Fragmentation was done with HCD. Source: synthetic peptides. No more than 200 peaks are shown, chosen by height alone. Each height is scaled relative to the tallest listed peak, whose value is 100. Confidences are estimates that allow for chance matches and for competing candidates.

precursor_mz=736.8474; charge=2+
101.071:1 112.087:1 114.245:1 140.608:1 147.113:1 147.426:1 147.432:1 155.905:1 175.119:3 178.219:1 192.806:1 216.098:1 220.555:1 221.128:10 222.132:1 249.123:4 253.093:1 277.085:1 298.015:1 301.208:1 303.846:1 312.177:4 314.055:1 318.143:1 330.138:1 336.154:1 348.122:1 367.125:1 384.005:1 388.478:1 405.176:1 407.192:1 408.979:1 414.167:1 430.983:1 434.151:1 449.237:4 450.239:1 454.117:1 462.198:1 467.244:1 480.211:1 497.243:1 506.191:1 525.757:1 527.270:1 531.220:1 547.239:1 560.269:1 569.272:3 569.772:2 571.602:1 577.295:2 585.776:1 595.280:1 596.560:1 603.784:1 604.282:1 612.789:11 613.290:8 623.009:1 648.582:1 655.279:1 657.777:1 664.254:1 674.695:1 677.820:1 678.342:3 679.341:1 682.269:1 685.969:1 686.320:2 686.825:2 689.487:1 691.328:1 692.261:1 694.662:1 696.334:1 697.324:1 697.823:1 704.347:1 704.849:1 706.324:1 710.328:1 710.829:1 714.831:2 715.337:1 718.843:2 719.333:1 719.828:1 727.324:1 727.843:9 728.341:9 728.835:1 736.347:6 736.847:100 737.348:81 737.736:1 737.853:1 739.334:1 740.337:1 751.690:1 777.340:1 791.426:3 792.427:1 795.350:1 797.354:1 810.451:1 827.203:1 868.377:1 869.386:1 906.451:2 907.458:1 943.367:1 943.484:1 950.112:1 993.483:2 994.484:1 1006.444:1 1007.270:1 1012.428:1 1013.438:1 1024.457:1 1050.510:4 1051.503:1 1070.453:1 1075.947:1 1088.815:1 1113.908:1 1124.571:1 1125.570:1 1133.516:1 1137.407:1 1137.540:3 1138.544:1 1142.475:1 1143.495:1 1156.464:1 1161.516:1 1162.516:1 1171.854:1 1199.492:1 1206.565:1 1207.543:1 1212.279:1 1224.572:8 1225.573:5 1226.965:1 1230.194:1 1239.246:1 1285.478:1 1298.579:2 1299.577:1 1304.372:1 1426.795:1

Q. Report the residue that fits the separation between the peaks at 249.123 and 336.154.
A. Between the peaks lies a gap of 87.031, matching serine (S), for which the residue mass is 87.032.

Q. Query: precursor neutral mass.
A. It is 1471.680 Da, since (m/z − 1.00728) × 2 gives that value.

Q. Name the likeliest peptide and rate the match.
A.
- TFSSGSDLTQHHR | confident

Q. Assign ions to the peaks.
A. y1 +R 175.119, y2 +H 312.177, y3 +H 449.237, y4 +Q 577.295, y5 +T 678.342, y6 +L 791.426, y7 +D 906.451, y8 +S 993.483, y8++ 497.243, y9 +G 1050.510, y9++ 525.757, y10 +S 1137.540, y10++ 569.272, y11 +S 1224.572, y11++ 612.789, y12++ +F 686.320, b2 +TF 249.123, b3 +S 336.154, b5 +SG 480.211, b7 +SD 682.269, b8 +L 795.350, b10 +TQ 1024.457, b11 +H 1161.516, b12 +H 1298.579, y4-NH3 560.269, y11-H2O 1206.565, y11-NH3 1207.543, y11-H2O++ 603.784, b3-H2O 318.143, b4-H2O 405.176, b5-H2O 462.198, b7-H2O 664.254, b8-H2O 777.340, b10-H2O 1006.444, b11-H2O 1143.495, a2 221.128, a11 1133.516, precursor-H2O++ 727.843, precursor++ 736.847, imm(Q) 101.071, imm(R-NH3) 112.087, a2 isotope 222.132, y3 isotope 450.239, y10++ isotope 569.772, y11-H2O++ isotope 604.282, y11++ isotope 613.290, y5 isotope 679.341, y12++ isotope 686.825, precursor-H2O++ isotope 728.341, precursor++ isotope 737.348, precursor++ 2nd isotope 737.853, y6 isotope 792.427, y7 isotope 907.458, y8 isotope 994.484, y10 isotope 1138.544, b11 isotope 1162.516, y11 isotope 1225.573, b12 isotope 1299.577

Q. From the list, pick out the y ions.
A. y1, y2, y3, y4, y5, y6, y7, y8, y9, y10, y11 and y12.

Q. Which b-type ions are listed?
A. b2, b3, b5, b7, b8, b10, b11 and b12.

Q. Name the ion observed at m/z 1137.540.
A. The signal at m/z 1137.540 is annotated y10: the last 10 residues (SGSDLTQHHR), charge 1+.